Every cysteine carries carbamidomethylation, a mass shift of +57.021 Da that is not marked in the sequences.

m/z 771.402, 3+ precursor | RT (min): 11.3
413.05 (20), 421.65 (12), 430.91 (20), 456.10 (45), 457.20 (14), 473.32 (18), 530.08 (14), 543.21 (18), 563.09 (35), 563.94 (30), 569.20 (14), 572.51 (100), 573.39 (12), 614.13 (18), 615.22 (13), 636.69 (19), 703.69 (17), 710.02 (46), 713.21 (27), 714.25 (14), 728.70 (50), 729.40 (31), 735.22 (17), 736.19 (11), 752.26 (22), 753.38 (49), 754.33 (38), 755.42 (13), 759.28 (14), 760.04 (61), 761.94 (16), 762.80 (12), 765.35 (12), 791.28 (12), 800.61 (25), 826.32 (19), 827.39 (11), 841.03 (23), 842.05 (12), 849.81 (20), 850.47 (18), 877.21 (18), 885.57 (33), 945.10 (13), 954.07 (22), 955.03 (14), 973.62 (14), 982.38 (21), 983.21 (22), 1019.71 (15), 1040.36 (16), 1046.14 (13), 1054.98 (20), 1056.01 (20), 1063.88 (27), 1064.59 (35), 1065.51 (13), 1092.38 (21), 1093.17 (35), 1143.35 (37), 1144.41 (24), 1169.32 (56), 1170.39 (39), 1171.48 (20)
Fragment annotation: 572.51 -> y11^2+ | 1169.32 -> b11 | 1170.39 -> b11 13C | 1143.35 -> y11 | 885.57 -> y17^2+ | 1063.88 -> y20^2+ | 713.21 -> b7 or y7-18 | 800.61 -> y15^2+ | 1144.41 -> y11 13C | 954.07 -> y18^2+ | 982.38 -> y19^2+ | 849.81 -> y16^2+ | 1054.98 -> b20^2+ or y20-18^2+ | 826.32 -> b8 | 636.69 -> y12^2+ | 614.13 -> b6 | 543.21 -> b5 | 1040.36 -> b10 | 1019.71 -> b19^2+ | 791.28 -> b15^2+ or y15-18^2+ | 765.35 -> precursor-18^3+ | 827.39 -> b8 13C
Interpretation: GQYGHAVITLEPADEEAKKAGK [99%]
Mods: none; Molecular formula: C101H162N28O34; Monoisotopic mass: 2311.1808 Da; Share of listed intensity explained: 38%; Bonds covered: 10 of 21; Protein match: Elongation factor G (fusA, A0A1C0XEL6); Precursor neutral mass: 2311.184 Da

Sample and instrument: Digestion protease: trypsin. The peptides were measured on LTQ Orbitrap. Fragment m/z values are accurate only to about 0.5.